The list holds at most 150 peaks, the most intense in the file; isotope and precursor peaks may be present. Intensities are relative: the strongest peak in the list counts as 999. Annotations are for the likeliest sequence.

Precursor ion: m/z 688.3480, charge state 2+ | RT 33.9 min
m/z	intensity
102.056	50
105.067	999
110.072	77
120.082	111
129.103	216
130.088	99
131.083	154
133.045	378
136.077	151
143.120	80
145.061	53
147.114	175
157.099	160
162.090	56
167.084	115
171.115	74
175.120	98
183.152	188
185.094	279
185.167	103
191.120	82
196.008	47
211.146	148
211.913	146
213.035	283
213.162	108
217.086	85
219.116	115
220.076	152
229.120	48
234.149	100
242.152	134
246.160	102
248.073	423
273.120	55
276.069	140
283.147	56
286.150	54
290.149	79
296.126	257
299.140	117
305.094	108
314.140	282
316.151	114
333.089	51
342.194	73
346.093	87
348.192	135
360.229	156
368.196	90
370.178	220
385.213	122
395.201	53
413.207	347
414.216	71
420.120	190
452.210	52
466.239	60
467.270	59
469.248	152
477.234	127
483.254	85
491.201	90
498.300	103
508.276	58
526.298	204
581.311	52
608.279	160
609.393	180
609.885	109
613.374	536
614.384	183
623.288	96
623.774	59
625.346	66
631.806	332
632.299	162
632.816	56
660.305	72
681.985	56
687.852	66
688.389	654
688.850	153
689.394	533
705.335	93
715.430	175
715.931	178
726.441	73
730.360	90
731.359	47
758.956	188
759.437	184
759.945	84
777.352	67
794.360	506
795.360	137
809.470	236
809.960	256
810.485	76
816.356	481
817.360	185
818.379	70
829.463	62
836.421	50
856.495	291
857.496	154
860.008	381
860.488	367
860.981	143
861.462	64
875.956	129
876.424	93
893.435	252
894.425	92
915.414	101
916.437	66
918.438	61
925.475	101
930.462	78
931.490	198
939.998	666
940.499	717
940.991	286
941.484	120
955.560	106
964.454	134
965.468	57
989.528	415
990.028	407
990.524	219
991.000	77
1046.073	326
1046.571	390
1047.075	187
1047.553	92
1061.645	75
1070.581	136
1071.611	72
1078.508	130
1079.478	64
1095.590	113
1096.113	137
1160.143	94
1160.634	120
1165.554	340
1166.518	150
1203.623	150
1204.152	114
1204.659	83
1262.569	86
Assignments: 147.114 (y1 +K), 234.149 (y2 +S), 348.192 (y3 +N), 477.234 (y4 +E), 608.279 (y5 +M), 794.360 (y6 +W), 893.435 (y7 +V), 964.454 (y8 +A), 1078.508 (y9 +N), 1165.554 (y10 +S), 1262.569 (y11 +P), 631.806 (y11++), 211.146 (b2 +LP), 483.254 (b5 +SNA), 129.103 (y1-H2O), 130.088 (y1-NH3), 623.288 (y11-NH3++), 395.201 (b4-NH3), 466.239 (b5-NH3), 183.152 (a2), 102.056 (imm. E), 795.360 (y6 M+1)
Possible identities:
  LPSNAVWMENSK 0.99
Elemental formula: C60H94N16O19S; Precursor error: +15.4 ppm; Backbone bonds with an ion: 11 of 11; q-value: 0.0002; Source protein: Acyl-coenzyme A thioesterase 9, mitochondrial (ACOT9, Q9Y305); Protein's organism: Homo sapiens; Residues whose order the peaks leave open: none

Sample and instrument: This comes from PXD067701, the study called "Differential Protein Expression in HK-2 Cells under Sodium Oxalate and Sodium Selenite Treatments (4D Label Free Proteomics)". Source organism: Homo sapiens. The sample: strain: HK-2; material: cells; treatment: sodium oxalate. Proteolytic enzyme: trypsin. Acquisition details: instrument Q Exactive, fragmentation HCD.